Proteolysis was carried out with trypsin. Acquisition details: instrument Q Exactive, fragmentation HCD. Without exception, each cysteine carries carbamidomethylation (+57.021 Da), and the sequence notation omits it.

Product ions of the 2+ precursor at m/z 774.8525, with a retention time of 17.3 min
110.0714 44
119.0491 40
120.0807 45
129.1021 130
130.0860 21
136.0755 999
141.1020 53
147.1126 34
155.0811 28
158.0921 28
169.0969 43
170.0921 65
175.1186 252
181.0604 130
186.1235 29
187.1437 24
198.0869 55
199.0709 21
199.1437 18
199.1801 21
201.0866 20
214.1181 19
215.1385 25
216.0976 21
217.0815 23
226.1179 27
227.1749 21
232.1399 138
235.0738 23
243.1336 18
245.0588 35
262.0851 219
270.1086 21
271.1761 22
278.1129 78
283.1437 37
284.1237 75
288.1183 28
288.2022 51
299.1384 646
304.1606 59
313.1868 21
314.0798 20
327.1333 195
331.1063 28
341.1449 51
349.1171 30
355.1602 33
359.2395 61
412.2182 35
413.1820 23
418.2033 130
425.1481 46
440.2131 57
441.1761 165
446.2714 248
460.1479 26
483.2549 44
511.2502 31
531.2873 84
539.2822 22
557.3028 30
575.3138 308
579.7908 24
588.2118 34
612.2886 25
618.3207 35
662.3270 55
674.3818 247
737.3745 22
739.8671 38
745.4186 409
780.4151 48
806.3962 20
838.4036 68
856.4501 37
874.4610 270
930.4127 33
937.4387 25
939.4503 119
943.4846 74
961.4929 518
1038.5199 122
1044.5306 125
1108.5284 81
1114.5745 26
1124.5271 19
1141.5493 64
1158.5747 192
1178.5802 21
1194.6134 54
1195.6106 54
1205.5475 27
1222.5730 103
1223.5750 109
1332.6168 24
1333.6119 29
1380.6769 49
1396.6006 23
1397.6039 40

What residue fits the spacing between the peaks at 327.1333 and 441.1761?
Gap: 114.0428 | Match: asparagine (N) | Residue mass: 114.0429

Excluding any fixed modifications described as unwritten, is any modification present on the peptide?
Yes, it bears oxidation on M4.

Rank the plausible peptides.
1) YYNM[Oxidation]SEAVESALR | confident, 99%

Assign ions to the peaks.
136.0755: imm Y
158.0921: y1-NH3
175.1186: y1
199.0709: SE-H2O internal
201.0866: EA internal
217.0815: SE internal
235.0738: M[Oxidation]S internal
262.0851: NM[Oxidation] internal
270.1086: SEA-H2O internal
271.1761: y2-NH3
278.1129: YN internal
288.1183: SEA internal
288.2022: y2
299.1384: a2
327.1333: b2
331.1063: NM[Oxidation]S-H2O internal
349.1171: NM[Oxidation]S internal
359.2395: y3
413.1820: a3
425.1481: YNM[Oxidation] internal
441.1761: b3
446.2714: y4
557.3028: y5-H2O
575.3138: y5
588.2118: b4
674.3818: y6
745.4186: y7
856.4501: y8-H2O
874.4610: y8
943.4846: y9-H2O
961.4929: y9
1044.5306: y10-CH4SO
1108.5284: y10
1158.5747: y11-CH4SO
1205.5475: y11-NH3
1222.5730: y11
1223.5750: y11 13C

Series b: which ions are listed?
b2, b3 and b4.